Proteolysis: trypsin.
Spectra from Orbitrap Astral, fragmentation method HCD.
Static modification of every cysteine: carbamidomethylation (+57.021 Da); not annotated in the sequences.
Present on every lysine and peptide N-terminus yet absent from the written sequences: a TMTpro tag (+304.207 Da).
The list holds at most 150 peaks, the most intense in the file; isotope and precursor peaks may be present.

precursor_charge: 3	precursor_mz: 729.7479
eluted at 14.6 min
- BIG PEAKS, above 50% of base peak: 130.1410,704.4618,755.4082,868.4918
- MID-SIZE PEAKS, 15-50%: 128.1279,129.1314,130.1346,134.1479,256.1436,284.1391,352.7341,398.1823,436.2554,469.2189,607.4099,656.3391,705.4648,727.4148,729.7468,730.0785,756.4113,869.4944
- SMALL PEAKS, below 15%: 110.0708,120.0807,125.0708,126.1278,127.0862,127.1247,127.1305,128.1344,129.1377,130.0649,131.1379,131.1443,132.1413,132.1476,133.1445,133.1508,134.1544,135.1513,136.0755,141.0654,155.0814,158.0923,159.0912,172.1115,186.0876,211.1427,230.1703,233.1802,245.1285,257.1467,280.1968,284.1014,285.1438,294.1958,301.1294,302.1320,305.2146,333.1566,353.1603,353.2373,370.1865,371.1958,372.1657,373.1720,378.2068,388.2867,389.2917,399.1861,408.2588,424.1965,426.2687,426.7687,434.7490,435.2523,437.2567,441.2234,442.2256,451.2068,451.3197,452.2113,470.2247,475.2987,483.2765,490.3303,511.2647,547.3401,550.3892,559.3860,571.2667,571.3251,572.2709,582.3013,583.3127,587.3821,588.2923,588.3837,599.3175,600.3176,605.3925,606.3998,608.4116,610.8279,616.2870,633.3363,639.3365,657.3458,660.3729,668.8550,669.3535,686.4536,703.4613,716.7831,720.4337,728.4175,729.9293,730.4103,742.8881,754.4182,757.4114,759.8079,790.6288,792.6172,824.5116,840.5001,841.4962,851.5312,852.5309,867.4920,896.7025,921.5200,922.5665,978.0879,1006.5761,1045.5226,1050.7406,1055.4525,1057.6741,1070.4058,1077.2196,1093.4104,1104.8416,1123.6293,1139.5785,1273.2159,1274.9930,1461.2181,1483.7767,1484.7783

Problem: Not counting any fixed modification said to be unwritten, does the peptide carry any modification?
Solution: No.

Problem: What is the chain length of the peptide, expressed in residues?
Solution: A total of 14 residues.

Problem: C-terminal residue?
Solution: V (valine).

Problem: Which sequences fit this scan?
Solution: MYGVLPWNAFPGKV 99%

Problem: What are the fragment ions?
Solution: {"120.0807": "imm F", "126.1278": "reporter", "127.0862": "internal PG-CO", "127.1247": "reporter", "127.1305": "reporter", "128.1279": "reporter", "128.1344": "reporter", "129.1314": "reporter", "129.1377": "reporter", "130.1346": "reporter", "130.1410": "reporter", "131.1379": "reporter", "131.1443": "reporter", "132.1413": "reporter", "132.1476": "reporter", "133.1445": "reporter", "133.1508": "reporter", "134.1479": "reporter", "134.1544": "reporter", "135.1513": "reporter", "136.0755": "imm Y", "155.0814": "internal PG", "158.0923": "internal NA-CO", "159.0912": "imm W", "186.0876": "internal NA", "211.1427": "internal LP", "245.1285": "internal FP", "256.1436": "internal PW-CO", "257.1467": "internal PW-CO iso1", "284.1391": "internal PW", "285.1438": "internal PW iso1", "301.1294": "internal WN", "302.1320": "internal WN iso1", "305.2146": "whole tag", "333.1566": "internal NAF", "352.7341": "y4++", "353.2373": "y4++ iso1", "372.1657": "internal WNA", "398.1823": "internal PWN", "399.1861": "internal PWN iso1", "408.2588": "a1", "426.2687": "y5++", "426.7687": "y5++ iso1", "436.2554": "b1", "437.2567": "b1 iso1", "469.2189": "internal PWNA", "470.2247": "internal PWNA iso1", "490.3303": "internal GK", "511.2647": "internal LPWN", "550.3892": "y2", "571.3251": "a2", "587.3821": "internal PGK", "588.3837": "internal PGK iso1", "599.3175": "b2", "600.3176": "b2 iso1", "607.4099": "y3", "608.4116": "y3 iso1", "616.2870": "internal PWNAF", "656.3391": "b3", "657.3458": "b3 iso1", "660.3729": "y9++", "686.4536": "y4-H2O", "704.4618": "y4", "705.4648": "y4 iso1", "727.4148": "a4", "728.4175": "a4 iso1", "729.7468": "precursor+++", "730.0785": "precursor+++ iso1", "730.4103": "precursor+++ iso2", "755.4082": "b4", "756.4113": "b4 iso1", "757.4114": "b4 iso2", "840.5001": "a5", "841.4962": "a5 iso1", "851.5312": "y5", "852.5309": "y5 iso1", "868.4918": "b5", "869.4944": "b5 iso1", "922.5665": "y6", "1483.7767": "b10", "1484.7783": "b10 iso1"}

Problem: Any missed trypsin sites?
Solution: 1 (after K13).

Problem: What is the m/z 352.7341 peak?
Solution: You are looking at y4++ at m/z 352.7341, which corresponds to the last 4 residues (PGKV), charge 2+.